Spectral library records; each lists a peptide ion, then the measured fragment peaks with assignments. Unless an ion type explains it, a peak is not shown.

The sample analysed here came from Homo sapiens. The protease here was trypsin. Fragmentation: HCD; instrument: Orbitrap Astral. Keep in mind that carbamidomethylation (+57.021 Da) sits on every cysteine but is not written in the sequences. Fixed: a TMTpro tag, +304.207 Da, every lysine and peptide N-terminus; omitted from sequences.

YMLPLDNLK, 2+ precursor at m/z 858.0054
305.214=11 [cleaved tag]
451.320=100 [y1]
468.277=58 [b1]
564.400=19 [y2]
599.322=75 [b2]
678.451=21 [y3]
684.417=19 [a3]
712.405=57 [b3]
793.481=22 [y4]
849.495=23 [precursor-NH3++]
1003.605=69 [y6]
1037.568=15 [b6]
Estimated probability: 0.99